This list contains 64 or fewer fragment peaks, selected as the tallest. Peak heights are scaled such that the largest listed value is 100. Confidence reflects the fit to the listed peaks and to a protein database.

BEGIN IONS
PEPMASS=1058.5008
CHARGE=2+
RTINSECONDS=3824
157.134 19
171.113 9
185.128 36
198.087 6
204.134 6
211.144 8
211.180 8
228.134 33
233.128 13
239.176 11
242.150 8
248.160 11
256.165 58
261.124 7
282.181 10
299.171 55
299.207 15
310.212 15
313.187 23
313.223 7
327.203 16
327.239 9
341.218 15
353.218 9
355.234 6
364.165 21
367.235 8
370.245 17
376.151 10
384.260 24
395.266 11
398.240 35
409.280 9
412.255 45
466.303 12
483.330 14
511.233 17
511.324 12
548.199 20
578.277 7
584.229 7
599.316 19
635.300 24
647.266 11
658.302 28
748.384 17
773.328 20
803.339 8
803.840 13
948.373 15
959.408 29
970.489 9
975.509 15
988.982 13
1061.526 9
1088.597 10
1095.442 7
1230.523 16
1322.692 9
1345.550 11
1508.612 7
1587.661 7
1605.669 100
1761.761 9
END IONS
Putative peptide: AIAVGVPYDGDVWDFFC(cam)GK
Match probability: 0.99
Mods: carbamidomethylation on C17 | Chemical formula: C99H138N22O28S | Intensity explained: 61% | Bond coverage: 14 of 18 | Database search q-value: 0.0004 | Source protein: Iron-containing alcohol dehydrogenase (Cthe_0101, A3DBL3) | Location: 106-124 | Residues whose order the peaks leave open: A1-I2, G10-V12, G18-K19
Annotation: {"y2+": 204.13, "y3+": 364.17, "y4+": 511.23, "y5+": 658.30, "y6+": 773.33, "y7+": 959.41, "y10+": 1230.52, "y11+": 1345.55, "y12+": 1508.61, "y13+": 1605.67, "y13++": 803.34, "y15+": 1761.76, "b2+": 185.13, "b3+": 256.17, "b4+": 355.23, "b5+": 412.26, "b6+": 511.32, "y13-H2O+": 1587.66, "a2+": 157.13, "a4+": 327.24, "a5+": 384.26, "a6+": 483.33, "internal AV": 171.11, "internal AVG": 228.13, "internal PY-CO": 233.13, "internal PY": 261.12, "internal AVGV": 327.20, "internal IAVG": 341.22, "internal VGVP": 353.22, "internal PYD": 376.15, "internal PYDGD": 548.20, "internal PYDGDV": 647.27, "y13++ 13C": 803.84}

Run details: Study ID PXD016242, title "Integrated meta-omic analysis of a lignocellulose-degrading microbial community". Experimental condition: organism: SEM1b microbial consortium (Ruminiclostridium thermocellum, Coprothermobacter proteolyticus, Methanothermobacter thermautotrophicus and others); material: cells from culture; medium: spruce cellulose medium; time: 38 h. The digesting enzyme was trypsin. Mass spectrometer: Q Exactive. Fragmentation method: HCD.